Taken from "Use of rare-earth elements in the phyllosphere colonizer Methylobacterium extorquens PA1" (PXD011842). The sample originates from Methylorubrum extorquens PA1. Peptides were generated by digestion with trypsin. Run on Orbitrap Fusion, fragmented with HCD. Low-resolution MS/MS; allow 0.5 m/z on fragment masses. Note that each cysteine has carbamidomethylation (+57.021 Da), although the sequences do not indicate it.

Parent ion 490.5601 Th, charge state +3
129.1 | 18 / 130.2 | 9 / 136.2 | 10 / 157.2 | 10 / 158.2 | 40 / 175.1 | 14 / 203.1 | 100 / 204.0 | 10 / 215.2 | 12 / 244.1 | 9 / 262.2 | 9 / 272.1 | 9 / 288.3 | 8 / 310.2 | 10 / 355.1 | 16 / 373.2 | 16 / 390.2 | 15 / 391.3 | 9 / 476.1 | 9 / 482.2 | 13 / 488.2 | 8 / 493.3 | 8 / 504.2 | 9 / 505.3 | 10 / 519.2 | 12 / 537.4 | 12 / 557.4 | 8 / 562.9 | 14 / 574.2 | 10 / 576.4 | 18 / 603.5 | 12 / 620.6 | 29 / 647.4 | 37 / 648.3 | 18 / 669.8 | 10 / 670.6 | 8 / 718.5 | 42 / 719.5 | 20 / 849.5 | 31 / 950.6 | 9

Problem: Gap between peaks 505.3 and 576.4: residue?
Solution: The peaks are 71.1 apart, matching alanine (A) with residue mass 71.0.

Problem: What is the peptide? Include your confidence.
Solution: MVDSSTMAAADKDK
Confidence in the match: confident, 99%
Next best: none found

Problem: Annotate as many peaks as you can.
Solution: y(1)-18 at 129.1 | a(2) at 203.1 | y(2)-18 at 244.1 | y(2) at 262.2 | y(3)-17 at 373.2 | y(3) at 390.2 | y(9)^2 at 476.1 | y(4)-17 at 488.2 | y(4) at 505.3 | y(10)^2 at 519.2 | y(11)^2 at 562.9 | y(5) at 576.4 | y(12)^2 at 620.6 | y(6) at 647.4 | y(6) isotope at 648.3 | y(13)^2 at 669.8 | y(7) at 718.5 | y(7) isotope at 719.5 | y(8) at 849.5 | y(9) at 950.6

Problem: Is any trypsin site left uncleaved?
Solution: 1, C-terminal to K12.